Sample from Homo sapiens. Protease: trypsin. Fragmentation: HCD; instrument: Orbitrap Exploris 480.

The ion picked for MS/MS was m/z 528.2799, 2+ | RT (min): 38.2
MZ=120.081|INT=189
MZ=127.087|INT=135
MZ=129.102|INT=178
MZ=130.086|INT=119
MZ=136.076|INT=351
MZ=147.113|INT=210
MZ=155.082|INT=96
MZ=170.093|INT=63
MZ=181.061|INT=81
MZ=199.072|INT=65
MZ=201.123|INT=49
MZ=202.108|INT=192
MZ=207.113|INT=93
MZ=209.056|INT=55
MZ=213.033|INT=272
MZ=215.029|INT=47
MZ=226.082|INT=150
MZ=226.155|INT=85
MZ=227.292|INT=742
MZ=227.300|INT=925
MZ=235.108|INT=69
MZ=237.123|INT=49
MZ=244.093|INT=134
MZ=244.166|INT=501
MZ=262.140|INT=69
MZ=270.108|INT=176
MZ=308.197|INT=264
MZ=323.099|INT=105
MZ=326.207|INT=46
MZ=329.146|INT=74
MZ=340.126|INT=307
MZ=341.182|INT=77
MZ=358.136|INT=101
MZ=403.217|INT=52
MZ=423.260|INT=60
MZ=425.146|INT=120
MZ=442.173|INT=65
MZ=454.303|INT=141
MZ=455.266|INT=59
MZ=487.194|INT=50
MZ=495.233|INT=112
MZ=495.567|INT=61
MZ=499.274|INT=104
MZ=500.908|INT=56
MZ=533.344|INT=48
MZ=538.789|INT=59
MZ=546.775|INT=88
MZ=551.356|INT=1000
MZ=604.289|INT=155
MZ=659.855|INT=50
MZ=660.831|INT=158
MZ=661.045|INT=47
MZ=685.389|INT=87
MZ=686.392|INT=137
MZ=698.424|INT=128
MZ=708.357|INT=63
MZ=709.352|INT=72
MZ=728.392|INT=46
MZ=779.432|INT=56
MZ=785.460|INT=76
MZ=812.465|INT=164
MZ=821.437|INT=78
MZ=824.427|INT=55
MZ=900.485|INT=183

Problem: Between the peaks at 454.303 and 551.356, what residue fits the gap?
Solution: Observed difference: 97.053. Matching residue: proline (P). Residue mass: 97.053.

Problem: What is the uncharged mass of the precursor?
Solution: 1054.545 Da, where the mass equals 2 times (m/z − 1.00728).

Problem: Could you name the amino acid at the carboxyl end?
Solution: Lysine, K.

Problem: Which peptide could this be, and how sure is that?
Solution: ENNFPPLPK (99%)

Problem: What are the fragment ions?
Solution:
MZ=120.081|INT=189 imm F
MZ=127.087|INT=135 unassigned
MZ=129.102|INT=178 y1-H2O
MZ=130.086|INT=119 y1-NH3
MZ=136.076|INT=351 unassigned
MZ=147.113|INT=210 y1
MZ=155.082|INT=96 unassigned
MZ=170.093|INT=63 unassigned
MZ=181.061|INT=81 unassigned
MZ=199.072|INT=65 unassigned
MZ=201.123|INT=49 unassigned
MZ=202.108|INT=192 unassigned
MZ=207.113|INT=93 unassigned
MZ=209.056|INT=55 unassigned
MZ=213.033|INT=272 unassigned
MZ=215.029|INT=47 unassigned
MZ=226.082|INT=150 b2-H2O
MZ=226.155|INT=85 y2-H2O
MZ=227.292|INT=742 unassigned
MZ=227.300|INT=925 unassigned
MZ=235.108|INT=69 unassigned
MZ=237.123|INT=49 unassigned
MZ=244.093|INT=134 b2
MZ=244.166|INT=501 y2
MZ=262.140|INT=69 unassigned
MZ=270.108|INT=176 unassigned
MZ=308.197|INT=264 internal PPL
MZ=323.099|INT=105 unassigned
MZ=326.207|INT=46 unassigned
MZ=329.146|INT=74 unassigned
MZ=340.126|INT=307 b3-H2O
MZ=341.182|INT=77 unassigned
MZ=358.136|INT=101 b3
MZ=403.217|INT=52 unassigned
MZ=423.260|INT=60 unassigned
MZ=425.146|INT=120 unassigned
MZ=442.173|INT=65 unassigned
MZ=454.303|INT=141 y4
MZ=455.266|INT=59 internal FPPL
MZ=487.194|INT=50 b4-H2O
MZ=495.233|INT=112 unassigned
MZ=495.567|INT=61 unassigned
MZ=499.274|INT=104 unassigned
MZ=500.908|INT=56 unassigned
MZ=533.344|INT=48 unassigned
MZ=538.789|INT=59 unassigned
MZ=546.775|INT=88 unassigned
MZ=551.356|INT=1000 y5
MZ=604.289|INT=155 unassigned
MZ=659.855|INT=50 unassigned
MZ=660.831|INT=158 unassigned
MZ=661.045|INT=47 unassigned
MZ=685.389|INT=87 unassigned
MZ=686.392|INT=137 unassigned
MZ=698.424|INT=128 y6
MZ=708.357|INT=63 unassigned
MZ=709.352|INT=72 unassigned
MZ=728.392|INT=46 unassigned
MZ=779.432|INT=56 unassigned
MZ=785.460|INT=76 unassigned
MZ=812.465|INT=164 y7
MZ=821.437|INT=78 unassigned
MZ=824.427|INT=55 unassigned
MZ=900.485|INT=183 unassigned

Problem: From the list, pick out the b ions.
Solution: b2 and b3.

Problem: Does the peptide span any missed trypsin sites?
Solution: There are none.